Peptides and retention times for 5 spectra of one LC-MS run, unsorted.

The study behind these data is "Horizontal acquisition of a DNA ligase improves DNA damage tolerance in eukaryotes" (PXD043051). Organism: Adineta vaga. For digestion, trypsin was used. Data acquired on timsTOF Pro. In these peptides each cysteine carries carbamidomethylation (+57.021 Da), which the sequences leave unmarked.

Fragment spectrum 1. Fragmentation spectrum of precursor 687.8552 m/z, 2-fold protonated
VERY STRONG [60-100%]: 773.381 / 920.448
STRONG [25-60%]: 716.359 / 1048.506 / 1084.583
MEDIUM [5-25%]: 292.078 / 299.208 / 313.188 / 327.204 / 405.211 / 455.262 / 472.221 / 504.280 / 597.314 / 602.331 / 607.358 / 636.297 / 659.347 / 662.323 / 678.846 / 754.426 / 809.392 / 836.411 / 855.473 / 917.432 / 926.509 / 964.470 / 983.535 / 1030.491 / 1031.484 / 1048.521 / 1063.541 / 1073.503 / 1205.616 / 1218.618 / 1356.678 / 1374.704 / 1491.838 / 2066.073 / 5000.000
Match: GVGLQFGPDVTER
Reliability: 99%
Fragment assignments: 299.21 [a4]; 327.20 [b4]; 405.21 [y3]; 455.26 [b5]; 504.28 [y4]; 602.33 [b6]; 659.35 [b7]; 678.85 [p-H2O²⁺]; 716.36 [y6]; 773.38 [y7]; 920.45 [y8]; 1030.49 [y9-H2O]; 1031.48 [y9-NH3]; 1048.51 [y9]; 1218.62 [y11]; 1374.70 [p]
Probable second peptide in the scan: MCTGATFYIVGR/2 at m/z 688.33, with 292.08 [b2]; 607.36 [y5]; 754.43 [y6]; 855.47 [y7]; 926.51 [y8]; 983.54 [y9]; 1084.58 [y10]
tR = 53.1 min

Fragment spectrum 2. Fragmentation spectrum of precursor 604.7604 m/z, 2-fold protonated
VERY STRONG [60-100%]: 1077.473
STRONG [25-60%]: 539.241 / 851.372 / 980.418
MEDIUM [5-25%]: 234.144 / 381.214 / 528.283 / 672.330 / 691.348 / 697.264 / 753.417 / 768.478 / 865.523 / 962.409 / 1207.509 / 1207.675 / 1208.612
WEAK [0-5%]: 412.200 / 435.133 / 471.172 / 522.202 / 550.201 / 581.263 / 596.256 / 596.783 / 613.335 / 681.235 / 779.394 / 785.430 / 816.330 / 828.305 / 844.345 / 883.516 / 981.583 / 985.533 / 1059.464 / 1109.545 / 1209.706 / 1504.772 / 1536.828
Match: MPECYFFSK
Reliability: 99%
Fragment assignments: 234.14 [y2]; 381.21 [y3]; 471.17 [internal CYF]; 528.28 [y4]; 539.24 [y8²⁺]; 596.26 [p-NH3²⁺]; 681.24 [b5]; 691.35 [y5]; 697.26 [internal PECYF]; 828.31 [b6]; 851.37 [y6]; 962.41 [y7-H2O]; 980.42 [y7]; 1059.46 [y8-H2O]; 1077.47 [y8]
tR = 49.2 min

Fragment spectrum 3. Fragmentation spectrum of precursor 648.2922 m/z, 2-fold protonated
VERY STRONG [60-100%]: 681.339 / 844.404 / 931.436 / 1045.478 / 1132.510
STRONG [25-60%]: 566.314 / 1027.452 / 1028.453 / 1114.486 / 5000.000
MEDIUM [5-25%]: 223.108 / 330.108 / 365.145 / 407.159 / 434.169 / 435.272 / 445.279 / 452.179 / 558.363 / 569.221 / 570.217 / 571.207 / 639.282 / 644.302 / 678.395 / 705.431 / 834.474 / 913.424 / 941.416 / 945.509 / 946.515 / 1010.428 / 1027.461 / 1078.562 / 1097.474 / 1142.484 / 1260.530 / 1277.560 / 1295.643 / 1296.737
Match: YSNSYDMFIR
Reliability: 99%
Fragment assignments: 223.11 [a2]; 365.15 [b3]; 434.17 [b4-H2O]; 435.27 [y3]; 452.18 [b4]; 566.31 [y4]; 639.28 [p-H2O²⁺]; 681.34 [y5]; 844.40 [y6]; 913.42 [y7-H2O]; 931.44 [y7]; 1027.46 [y8-H2O]; 1028.45 [y8-NH3]; 1045.48 [y8]; 1132.51 [y9]
tR = 50.7 min

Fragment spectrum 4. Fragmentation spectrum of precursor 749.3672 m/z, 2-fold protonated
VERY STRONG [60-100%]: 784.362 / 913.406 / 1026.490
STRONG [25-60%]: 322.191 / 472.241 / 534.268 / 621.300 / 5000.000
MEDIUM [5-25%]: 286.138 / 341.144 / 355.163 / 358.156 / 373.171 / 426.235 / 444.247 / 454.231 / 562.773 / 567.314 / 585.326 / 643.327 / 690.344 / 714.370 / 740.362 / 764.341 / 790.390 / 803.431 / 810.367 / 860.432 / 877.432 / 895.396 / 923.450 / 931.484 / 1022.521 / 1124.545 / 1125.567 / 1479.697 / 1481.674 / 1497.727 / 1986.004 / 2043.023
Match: LGDSVIEYSPDFR
Reliability: 99%
Fragment assignments: 286.14 [b3]; 322.19 [y2]; 355.16 [b4-H2O]; 373.17 [b4]; 444.25 [a5]; 454.23 [b5-H2O]; 472.24 [b5]; 534.27 [y4]; 567.31 [b6-H2O]; 585.33 [b6]; 621.30 [y5]; 714.37 [b7]; 740.36 [p-H2O²⁺]; 784.36 [y6]; 877.43 [b8]; 895.40 [y7-H2O]; 913.41 [y7]; 1026.49 [y8]; 1125.57 [y9]; 1497.73 [p]
tR = 60.9 min

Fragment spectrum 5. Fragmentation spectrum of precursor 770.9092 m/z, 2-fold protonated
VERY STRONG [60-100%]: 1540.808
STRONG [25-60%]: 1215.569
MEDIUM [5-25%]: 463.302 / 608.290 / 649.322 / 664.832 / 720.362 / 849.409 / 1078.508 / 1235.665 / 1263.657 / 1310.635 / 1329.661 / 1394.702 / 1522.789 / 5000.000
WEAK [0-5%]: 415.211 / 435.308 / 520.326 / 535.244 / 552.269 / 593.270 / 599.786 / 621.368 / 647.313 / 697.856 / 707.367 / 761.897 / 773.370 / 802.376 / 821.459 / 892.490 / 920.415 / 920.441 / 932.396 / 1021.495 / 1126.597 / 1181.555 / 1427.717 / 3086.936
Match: LVLHGTAEAPHHMK
Reliability: 99%
Fragment assignments: 415.21 [y3]; 435.31 [a4]; 463.30 [b4]; 520.33 [b5]; 535.24 [y4-NH3]; 552.27 [y4]; 608.29 [y11²⁺]; 621.37 [b6]; 649.32 [y5]; 664.83 [y12²⁺]; 697.86 [b13²⁺]; 720.36 [y6]; 761.90 [p-H2O²⁺]; 821.46 [b8]; 849.41 [y7]; 892.49 [b9]; 920.44 [y8]; 1021.50 [y9]; 1078.51 [y10]; 1126.60 [b11]; 1215.57 [y11]; 1235.67 [a12]; 1263.66 [b12]; 1310.64 [y12-H2O]; 1394.70 [b13]; 1427.72 [y13]; 1540.81 [p]
tR = 11.8 min